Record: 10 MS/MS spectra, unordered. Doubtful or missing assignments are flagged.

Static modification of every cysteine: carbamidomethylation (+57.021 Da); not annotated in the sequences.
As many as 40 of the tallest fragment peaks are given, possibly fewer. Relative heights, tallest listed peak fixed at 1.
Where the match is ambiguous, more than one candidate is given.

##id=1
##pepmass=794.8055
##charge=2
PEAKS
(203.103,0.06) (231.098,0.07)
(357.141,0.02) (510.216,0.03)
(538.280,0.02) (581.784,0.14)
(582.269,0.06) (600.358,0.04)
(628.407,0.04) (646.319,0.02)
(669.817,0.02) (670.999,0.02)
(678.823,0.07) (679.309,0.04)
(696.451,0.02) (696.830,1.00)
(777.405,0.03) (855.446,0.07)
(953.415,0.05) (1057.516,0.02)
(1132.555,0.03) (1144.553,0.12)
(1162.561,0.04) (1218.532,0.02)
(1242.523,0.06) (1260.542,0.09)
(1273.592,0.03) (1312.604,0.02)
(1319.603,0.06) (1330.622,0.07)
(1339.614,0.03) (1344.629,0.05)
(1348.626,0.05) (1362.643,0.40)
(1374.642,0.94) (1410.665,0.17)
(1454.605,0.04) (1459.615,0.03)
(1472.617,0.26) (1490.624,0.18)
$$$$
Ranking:
1. TESGYGS[Phospho]ESS[Phospho]LRR [25%]
2. TESGYGS[Phospho]ES[Phospho]SLRR [20%]
3. TES[Phospho]GYGSESS[Phospho]LRR [15%]
4. TES[Phospho]GYGSES[Phospho]SLRR [15%]
5. other [25%]
Assignments for the leading candidate:
231.10	b2
600.36	y5-98
953.42	y8-98
1260.54	y11-98
357.14	b4-18
203.10	a2

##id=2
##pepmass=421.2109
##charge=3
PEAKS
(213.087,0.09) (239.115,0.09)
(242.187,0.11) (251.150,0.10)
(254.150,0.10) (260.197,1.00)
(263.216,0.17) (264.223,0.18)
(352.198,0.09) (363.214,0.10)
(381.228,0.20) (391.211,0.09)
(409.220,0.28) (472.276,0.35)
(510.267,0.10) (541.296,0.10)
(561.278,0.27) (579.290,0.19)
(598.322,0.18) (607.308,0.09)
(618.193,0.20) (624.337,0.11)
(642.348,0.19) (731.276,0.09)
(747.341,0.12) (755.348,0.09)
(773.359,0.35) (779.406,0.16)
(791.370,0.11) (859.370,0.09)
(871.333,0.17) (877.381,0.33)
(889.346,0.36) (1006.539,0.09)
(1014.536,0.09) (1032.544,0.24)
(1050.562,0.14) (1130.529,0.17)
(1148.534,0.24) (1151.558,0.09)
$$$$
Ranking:
1. IGTLHTS[Phospho]PDLK [95%]
Mods: phosphorylation on S7; Residues the ladder does not order: G2-L4, H5-S7, P8-D9, L10-K11
Assignments:
260.20	y2
472.28	y4
877.38	y7
1148.53	y10
242.19	y2-18
541.30	y5-98
642.35	y6-98
779.41	y7-98
859.37	y7-18
1050.56	y10-98
1130.53	y10-18
254.15	b3-18
352.20	internal TLH
409.22	internal GTLH

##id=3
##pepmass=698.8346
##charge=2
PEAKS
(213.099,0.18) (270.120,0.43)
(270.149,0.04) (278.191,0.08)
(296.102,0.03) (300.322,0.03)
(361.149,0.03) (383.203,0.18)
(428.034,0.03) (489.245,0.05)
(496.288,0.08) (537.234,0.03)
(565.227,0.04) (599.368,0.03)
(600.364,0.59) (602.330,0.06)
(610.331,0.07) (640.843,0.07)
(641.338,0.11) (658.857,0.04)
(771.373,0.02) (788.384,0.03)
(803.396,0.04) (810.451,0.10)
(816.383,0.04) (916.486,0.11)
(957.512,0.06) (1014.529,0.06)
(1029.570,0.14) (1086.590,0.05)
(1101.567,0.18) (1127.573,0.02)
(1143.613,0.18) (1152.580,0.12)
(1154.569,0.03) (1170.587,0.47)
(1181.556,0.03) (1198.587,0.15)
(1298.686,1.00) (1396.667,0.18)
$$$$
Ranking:
1. KS[Phospho]SGFLSNLLGGH [98%]
Mods: phosphorylation on S2; Residues the ladder does not order: K1-S2, L6-S7, G12-H13
Assignments:
213.10	y2
270.12	y3
383.20	y4
496.29	y5
610.33	y6
810.45	y8
957.51	y9
1014.53	y10
1101.57	y11
296.10	b2
1170.59	y12-98
489.25	b5-98
602.33	b6-98
803.40	b8-98
916.49	b9-98
1029.57	b10-98
1086.59	b11-98
1143.61	b12-98
1396.67	prec

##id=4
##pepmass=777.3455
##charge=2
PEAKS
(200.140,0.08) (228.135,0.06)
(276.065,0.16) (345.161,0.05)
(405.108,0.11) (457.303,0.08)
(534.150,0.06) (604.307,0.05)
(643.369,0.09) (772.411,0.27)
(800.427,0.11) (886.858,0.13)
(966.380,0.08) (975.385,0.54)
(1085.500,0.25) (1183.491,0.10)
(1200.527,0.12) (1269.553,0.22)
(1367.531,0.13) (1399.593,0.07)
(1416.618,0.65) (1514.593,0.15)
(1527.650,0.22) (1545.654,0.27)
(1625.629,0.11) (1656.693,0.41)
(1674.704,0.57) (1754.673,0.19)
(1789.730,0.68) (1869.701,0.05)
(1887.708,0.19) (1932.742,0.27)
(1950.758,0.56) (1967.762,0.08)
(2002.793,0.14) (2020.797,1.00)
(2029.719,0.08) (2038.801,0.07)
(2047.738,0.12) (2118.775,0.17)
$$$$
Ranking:
1. NLEET[Phospho]SPVTQAER [50%]
2. NLEETS[Phospho]PVTQAER [40%]
Assignments for the leading candidate:
604.31	y5
800.43	y7
228.14	b2
200.14	a2

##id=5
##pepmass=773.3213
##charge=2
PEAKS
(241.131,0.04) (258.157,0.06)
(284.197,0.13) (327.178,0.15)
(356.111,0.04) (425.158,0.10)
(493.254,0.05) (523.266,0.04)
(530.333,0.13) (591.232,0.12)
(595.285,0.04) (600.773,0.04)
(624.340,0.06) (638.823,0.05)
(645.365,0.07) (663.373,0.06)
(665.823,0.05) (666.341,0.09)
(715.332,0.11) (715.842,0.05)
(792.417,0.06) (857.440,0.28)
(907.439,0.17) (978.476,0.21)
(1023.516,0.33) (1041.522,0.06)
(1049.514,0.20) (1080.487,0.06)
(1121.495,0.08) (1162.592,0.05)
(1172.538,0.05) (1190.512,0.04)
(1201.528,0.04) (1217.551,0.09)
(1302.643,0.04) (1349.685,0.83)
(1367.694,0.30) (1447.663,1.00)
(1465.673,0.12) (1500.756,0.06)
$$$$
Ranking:
1. TRS[Phospho]PS[Phospho]PDDILER [90%]
Mods: phosphorylation on S3 and phosphorylation on S5; Residues the ladder does not order: T1-R2, P4-S5, P6-D7, I9-R12
Assignments:
530.33	y4
645.37	y5
857.44	y7
1121.50	y9
258.16	b2
425.16	b3
1023.52	y9-98
1190.51	y10-98
241.13	b2-17
327.18	b3-98
591.23	b5-98

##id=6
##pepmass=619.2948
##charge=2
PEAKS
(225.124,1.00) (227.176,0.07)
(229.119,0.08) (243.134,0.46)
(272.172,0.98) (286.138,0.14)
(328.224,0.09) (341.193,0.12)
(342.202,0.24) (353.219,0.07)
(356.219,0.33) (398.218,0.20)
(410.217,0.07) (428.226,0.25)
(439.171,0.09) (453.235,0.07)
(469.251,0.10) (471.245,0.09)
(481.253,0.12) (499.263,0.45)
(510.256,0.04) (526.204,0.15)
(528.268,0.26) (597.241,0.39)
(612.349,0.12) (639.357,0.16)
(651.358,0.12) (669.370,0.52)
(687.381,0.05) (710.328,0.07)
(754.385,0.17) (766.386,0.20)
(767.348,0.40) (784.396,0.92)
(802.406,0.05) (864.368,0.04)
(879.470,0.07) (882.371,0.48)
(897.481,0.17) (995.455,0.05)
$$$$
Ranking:
1. [Acetyl]-SLLDGLASS[Phospho]PR [99%]
Mods: acetylation on the N-terminus and phosphorylation on S9; Residues the ladder does not order: S1-L2, P10-R11
Assignments:
272.17	y2
439.17	y3
526.20	y4
597.24	y5
710.33	y6
767.35	y7
882.37	y8
995.46	y9
243.13	b2
356.22	b3
471.25	b4
528.27	b5
341.19	y3-98
428.23	y4-98
499.26	y5-98
612.35	y6-98
669.37	y7-98
784.40	y8-98
864.37	y8-18
897.48	y9-98
225.12	b2-18
453.24	b4-18
510.26	b5-18
328.22	a3
227.18	internal LL
229.12	internal LD
286.14	internal LDG
342.20	internal LLD

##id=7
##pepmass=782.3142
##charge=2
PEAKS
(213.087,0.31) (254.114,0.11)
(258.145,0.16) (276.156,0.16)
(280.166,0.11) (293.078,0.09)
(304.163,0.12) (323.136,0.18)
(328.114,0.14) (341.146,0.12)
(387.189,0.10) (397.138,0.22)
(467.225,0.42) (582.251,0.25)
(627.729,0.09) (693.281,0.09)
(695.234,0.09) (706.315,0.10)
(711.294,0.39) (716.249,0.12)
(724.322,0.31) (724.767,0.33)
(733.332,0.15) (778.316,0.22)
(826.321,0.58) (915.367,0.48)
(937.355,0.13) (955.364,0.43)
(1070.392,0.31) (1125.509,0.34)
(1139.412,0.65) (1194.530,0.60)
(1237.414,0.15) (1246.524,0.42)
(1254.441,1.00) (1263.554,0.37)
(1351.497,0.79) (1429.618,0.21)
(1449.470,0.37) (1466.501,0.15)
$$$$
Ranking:
1. S[Phospho]PSSPIHEEDEEK [50%]
2. SPSS[Phospho]PIHEEDEEK [25%]
3. SPS[Phospho]SPIHEEDEEK [10%]
Assignments for the leading candidate:
276.16	y2
778.32	y6
1125.51	y9
915.37	b8
258.15	y2-18
387.19	y3-18
1194.53	y10-18
254.11	b3-98
341.15	b4-98
733.33	prec-98^2+

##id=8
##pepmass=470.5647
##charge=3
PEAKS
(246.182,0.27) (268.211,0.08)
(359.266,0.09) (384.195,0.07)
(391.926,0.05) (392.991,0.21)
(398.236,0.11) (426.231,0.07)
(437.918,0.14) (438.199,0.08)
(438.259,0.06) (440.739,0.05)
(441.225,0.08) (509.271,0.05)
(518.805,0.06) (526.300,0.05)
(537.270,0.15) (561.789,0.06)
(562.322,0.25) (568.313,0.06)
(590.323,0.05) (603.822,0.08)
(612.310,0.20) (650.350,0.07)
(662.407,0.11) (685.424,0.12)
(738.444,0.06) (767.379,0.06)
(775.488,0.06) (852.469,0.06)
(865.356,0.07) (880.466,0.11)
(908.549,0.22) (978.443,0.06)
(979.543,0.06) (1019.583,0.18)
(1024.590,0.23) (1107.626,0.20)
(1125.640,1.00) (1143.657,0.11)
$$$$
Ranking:
1. DATNRS[Phospho]PTQIVK [85%]
2. other [15%]
Mods: phosphorylation on S6; Residues the ladder does not order: D1-A2, N4-S6, P7-Q9, V11-K12
Assignments:
246.18	y2
359.27	y3
685.42	y6
561.79	y9^2+
612.31	y10^2+
1024.59	y9-98
1125.64	y10-98

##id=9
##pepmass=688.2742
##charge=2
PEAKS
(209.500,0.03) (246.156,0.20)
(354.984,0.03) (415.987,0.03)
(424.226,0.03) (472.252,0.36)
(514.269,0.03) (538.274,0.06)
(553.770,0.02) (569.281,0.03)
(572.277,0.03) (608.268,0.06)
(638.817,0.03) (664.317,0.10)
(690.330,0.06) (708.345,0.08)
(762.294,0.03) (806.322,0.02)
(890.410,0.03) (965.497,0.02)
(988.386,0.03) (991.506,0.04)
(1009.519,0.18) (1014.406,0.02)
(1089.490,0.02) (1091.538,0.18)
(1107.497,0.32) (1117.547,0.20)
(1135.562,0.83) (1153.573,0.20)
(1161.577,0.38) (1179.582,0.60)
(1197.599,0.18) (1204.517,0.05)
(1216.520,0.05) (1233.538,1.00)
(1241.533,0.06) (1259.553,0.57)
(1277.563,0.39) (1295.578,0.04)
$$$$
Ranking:
1. TS[Phospho]PGGRTS[Phospho]PEAR [75%]
2. T[Phospho]SPGGRTS[Phospho]PEAR [10%]
3. other [15%]
Assignments for the leading candidate:
246.16	y2
472.25	y4
1107.50	y10
1009.52	y10-98
1089.49	y10-18
538.27	b6-98
806.32	b8-98

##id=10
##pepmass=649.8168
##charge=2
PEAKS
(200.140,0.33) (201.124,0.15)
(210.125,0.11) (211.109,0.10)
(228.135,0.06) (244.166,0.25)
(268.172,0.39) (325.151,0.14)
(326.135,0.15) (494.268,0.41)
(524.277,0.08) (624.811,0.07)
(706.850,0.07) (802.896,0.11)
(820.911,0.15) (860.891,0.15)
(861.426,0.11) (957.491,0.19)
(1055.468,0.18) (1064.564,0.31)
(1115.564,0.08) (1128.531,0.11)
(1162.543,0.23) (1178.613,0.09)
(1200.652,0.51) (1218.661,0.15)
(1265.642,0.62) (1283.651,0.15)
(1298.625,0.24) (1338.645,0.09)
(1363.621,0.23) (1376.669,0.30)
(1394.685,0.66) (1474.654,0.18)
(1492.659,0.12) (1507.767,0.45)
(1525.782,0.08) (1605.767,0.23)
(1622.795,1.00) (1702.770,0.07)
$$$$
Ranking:
1. LRS[Phospho]INNYNPK [60%]
2. other [40%]
Assignments:
244.17	y2
1055.47	b8
957.49	b8-98
1298.63	prec

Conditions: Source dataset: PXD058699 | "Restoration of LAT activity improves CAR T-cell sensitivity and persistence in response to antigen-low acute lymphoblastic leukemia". Sample from Homo sapiens. Peptides were generated by digestion with trypsin. Spectrometer: Q Exactive HF-X. Note that fragments of known charge are reported as if singly charged.